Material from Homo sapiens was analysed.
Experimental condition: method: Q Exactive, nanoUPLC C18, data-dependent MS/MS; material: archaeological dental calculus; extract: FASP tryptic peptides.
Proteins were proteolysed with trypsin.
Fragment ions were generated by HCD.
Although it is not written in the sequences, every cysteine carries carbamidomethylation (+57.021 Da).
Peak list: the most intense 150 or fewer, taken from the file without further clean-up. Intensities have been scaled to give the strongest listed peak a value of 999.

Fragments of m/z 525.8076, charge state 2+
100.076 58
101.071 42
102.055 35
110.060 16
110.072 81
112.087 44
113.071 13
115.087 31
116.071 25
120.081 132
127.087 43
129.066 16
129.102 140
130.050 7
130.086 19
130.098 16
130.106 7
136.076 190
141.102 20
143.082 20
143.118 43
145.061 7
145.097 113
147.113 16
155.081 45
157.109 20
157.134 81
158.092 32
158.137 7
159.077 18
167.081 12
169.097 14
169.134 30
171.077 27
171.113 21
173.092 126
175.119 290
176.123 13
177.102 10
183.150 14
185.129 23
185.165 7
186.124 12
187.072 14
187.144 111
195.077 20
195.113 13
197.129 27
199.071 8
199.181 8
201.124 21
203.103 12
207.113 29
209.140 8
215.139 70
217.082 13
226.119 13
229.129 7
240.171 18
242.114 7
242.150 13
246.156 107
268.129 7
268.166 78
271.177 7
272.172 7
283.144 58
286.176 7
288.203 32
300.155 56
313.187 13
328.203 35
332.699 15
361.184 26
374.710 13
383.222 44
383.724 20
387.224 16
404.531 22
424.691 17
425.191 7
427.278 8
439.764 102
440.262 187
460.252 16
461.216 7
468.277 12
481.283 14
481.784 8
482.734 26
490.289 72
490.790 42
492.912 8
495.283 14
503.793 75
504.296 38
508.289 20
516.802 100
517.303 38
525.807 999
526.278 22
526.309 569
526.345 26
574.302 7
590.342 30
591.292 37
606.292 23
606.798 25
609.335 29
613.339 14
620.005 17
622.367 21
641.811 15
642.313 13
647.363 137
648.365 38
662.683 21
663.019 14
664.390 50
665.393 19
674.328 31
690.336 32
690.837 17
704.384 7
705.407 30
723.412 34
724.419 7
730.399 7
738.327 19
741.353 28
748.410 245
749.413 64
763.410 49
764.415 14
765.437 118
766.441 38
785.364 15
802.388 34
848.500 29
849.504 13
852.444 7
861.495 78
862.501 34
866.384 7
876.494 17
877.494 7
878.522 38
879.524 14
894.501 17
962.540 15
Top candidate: ATITGYRIR [confident, 99%]
Monoisotopic mass: 1049.5982 Da
Precursor error: +2.3 ppm
Source protein: Fibronectin (FN1, P02751)
Position in protein: 1474-1482
Species: Homo sapiens
Observed mass: 1049.601 Da
Order not shown by the fragments: G5-R7
Explained peaks: immonium R-NH3 at 112.087; immonium Y at 136.076; a2 at 145.097; b2-H2O at 155.081; y1-H2O at 157.109; y1-NH3 at 158.092; internal TG at 159.077; b2 at 173.092; y1 at 175.119; y1 M+1 at 176.123; internal TI-CO at 187.144; internal TI-H2O at 197.129; internal TI at 215.139; b3-H2O at 268.166; y2-NH3 at 271.177; b3 at 286.176; y2 at 288.203; y5^2 at 332.699; y6-NH3^2 at 374.710; y6^2 at 383.222; y6^2 M+1 at 383.724; b4 at 387.224; y3-NH3 at 427.278; y7^2 at 439.764; y8-H2O^2 at 481.283; y8-H2O^2 M+1 at 481.784; y8^2 at 490.289; y8^2 M+1 at 490.790; parent-H2O^2 at 516.802; parent-H2O^2 M+1 at 517.303; parent^2 at 525.807; parent^2 M+1 at 526.309; y4-NH3 at 590.342; y5-NH3 at 647.363; y5-NH3 M+1 at 648.365; y5 at 664.390; y5 M+1 at 665.393; y6-NH3 at 748.410; y6-NH3 M+1 at 749.413; b7 at 763.410; b7 M+1 at 764.415; y6 at 765.437; y6 M+1 at 766.441; a8 at 848.500; a8 M+1 at 849.504; y7-NH3 at 861.495; y7-NH3 M+1 at 862.501; b8 at 876.494; b8 M+1 at 877.494; y7 at 878.522; y7 M+1 at 879.524; y8-NH3 at 962.540